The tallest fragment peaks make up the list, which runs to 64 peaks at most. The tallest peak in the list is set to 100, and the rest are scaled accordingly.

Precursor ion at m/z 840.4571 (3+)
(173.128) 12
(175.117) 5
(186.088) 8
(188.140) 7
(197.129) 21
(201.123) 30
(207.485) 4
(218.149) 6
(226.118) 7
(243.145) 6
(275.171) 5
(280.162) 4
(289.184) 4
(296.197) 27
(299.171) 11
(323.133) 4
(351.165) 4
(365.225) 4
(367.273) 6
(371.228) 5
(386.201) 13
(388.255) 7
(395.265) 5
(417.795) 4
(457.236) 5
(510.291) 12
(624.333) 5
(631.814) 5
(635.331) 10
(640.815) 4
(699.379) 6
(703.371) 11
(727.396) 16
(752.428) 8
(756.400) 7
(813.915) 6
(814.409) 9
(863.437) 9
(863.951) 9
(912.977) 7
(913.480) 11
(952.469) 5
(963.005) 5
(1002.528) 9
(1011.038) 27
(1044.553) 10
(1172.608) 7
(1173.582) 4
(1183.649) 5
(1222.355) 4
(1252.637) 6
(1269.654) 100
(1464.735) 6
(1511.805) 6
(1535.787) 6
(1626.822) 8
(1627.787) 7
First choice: ISLGQPVVVDNKPGAGGNIGAETVAR
Confidence: 0.99
PTMs: none
Molecular formula: C108H183N33O36
Matched intensity: 73%
Bond coverage: 13 of 25
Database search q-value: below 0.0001
Species: Cupriavidus metallidurans
Neutral mass: 2518.349 Da
Order not shown by the fragments: I1-S2, L3-G4, P6-V7, G14-A15, G16-I19, G20-A25
Ions assigned:
(173.128) 12 [a2]
(175.117) 5 [y1]
(186.088) 8 [int(GQ)]
(188.140) 7 [unassigned]
(197.129) 21 [int(PV)]
(201.123) 30 [b2]
(207.485) 4 [unassigned]
(218.149) 6 [unassigned]
(226.118) 7 [int(QP)]
(243.145) 6 [int(NK)]
(275.171) 5 [unassigned]
(280.162) 4 [unassigned]
(289.184) 4 [unassigned]
(296.197) 27 [b3-H2O]
(299.171) 11 [int(LGQ)]
(323.133) 4 [unassigned]
(351.165) 4 [unassigned]
(365.225) 4 [unassigned]
(367.273) 6 [unassigned]
(371.228) 5 [b4]
(386.201) 13 [int(SLGQ)]
(388.255) 7 [unassigned]
(395.265) 5 [int(PVVV)]
(417.795) 4 [unassigned]
(457.236) 5 [y9-NH3^2+]
(510.291) 12 [int(PVVVD)]
(624.333) 5 [int(PVVVDN)]
(631.814) 5 [unassigned]
(635.331) 10 [y14^2+]
(640.815) 4 [unassigned]
(699.379) 6 [y15^2+]
(703.371) 11 [y7]
(727.396) 16 [unassigned]
(752.428) 8 [unassigned]
(756.400) 7 [y16^2+]
(813.915) 6 [y17^2+]
(814.409) 9 [unassigned]
(863.437) 9 [y18^2+]
(863.951) 9 [unassigned]
(912.977) 7 [y19^2+]
(913.480) 11 [y9-NH3]
(952.469) 5 [unassigned]
(963.005) 5 [unassigned]
(1002.528) 9 [y21-NH3^2+]
(1011.038) 27 [y21^2+]
(1044.553) 10 [y11]
(1172.608) 7 [y13]
(1173.582) 4 [unassigned]
(1183.649) 5 [unassigned]
(1222.355) 4 [unassigned]
(1252.637) 6 [y14-NH3]
(1269.654) 100 [y14]
(1464.735) 6 [unassigned]
(1511.805) 6 [y16]
(1535.787) 6 [unassigned]
(1626.822) 8 [y17]
(1627.787) 7 [unassigned]

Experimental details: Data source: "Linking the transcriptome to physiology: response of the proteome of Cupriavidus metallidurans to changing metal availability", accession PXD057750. Taxon: Cupriavidus metallidurans CH34. Conditions of this sample: medium: Tris-buffered mineral salt medium with sodium gluconate. Digestion of the proteins employed trypsin. Acquired on Orbitrap Exploris 480 with HCD.